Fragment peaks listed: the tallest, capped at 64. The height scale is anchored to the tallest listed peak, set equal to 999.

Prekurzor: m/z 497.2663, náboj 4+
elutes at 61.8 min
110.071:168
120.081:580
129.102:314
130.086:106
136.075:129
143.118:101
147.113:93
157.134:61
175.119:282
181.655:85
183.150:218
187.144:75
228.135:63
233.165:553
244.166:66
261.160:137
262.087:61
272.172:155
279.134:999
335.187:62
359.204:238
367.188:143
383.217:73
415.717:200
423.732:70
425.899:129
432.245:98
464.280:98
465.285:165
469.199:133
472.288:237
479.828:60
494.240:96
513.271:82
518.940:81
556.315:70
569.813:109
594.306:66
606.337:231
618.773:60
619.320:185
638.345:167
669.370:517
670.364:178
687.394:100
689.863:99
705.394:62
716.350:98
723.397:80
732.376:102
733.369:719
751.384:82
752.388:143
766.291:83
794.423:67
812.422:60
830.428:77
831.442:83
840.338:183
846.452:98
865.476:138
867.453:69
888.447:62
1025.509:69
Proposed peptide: PLNTDGIHLGRPPADSPTK (0.95)
Modifications: none | Formula: C86H140N26O28 | Backbone bonds with an ion: 8 of 18 | Protein match: Probable lipase LipD (lipD, P95290) | Residues: 221-239 | Organism: Mycobacterium tuberculosis | Order taken from the database: P1-N3, T4-D5, G6-I7, G10-R11, P12-D15, S16-T18
Fragment ions: y1 (147.11), y4 (432.25), y8 (812.42), y10++ (513.27), y11++ (569.81), y12++ (638.35), y12+++ (425.90), y14++ (723.40), y16++ (831.44), b15+++ (518.94), y1-H2O (129.10), y1-NH3 (130.09), a2 (183.15), imm. H (110.07)

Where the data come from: The sample was taken from Mycobacterium tuberculosis H37Rv. enzyme=trypsin. The mass spectrometer used for acquisition was Orbitrap Eclipse.